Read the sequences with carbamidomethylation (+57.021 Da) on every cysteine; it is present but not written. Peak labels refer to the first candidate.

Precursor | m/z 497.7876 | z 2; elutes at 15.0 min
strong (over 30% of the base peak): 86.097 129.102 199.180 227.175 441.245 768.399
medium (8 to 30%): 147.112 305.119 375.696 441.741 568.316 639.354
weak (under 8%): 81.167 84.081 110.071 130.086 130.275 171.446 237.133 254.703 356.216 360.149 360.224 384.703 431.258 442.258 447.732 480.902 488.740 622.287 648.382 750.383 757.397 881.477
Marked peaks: 147.11 is y1, 360.22 is y3, 431.26 is y4, 568.32 is y5, 639.35 is y6, 768.40 is y7, 384.70 is y7^2, 881.48 is y8, 441.25 is y8^2, 227.18 is b2, 356.22 is b3, 129.10 is y1-H2O, 130.09 is y1-NH3, 750.38 is y7-H2O, 375.70 is y7-H2O^2, 199.18 is a2, 84.08 is imm. K-NH3, 86.10 is imm. L/I, 110.07 is imm. H
Best hit: IIEAHANVK
Reliability: confident
Modifications: none | Molecular formula: C44H75N13O13 | Calculated monoisotopic mass: 993.5607 Da | Precursor error: -0.1 ppm | Cleavages seen: 7 of 8 | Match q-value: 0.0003 | Protein's organism: Psylliodes chrysocephalus | Observed mass: 993.561 Da | Order taken from the database: N7-V8

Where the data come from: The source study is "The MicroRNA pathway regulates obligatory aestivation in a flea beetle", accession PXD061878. Sample from Psylliodes chrysocephalus. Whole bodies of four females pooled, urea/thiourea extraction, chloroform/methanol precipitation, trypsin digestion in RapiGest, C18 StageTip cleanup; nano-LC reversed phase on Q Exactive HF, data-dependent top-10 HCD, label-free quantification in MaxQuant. Recorded for this sample: material: whole body, adult females (pool of 4). Digestion: trypsin. Precursor fragmentation: HCD.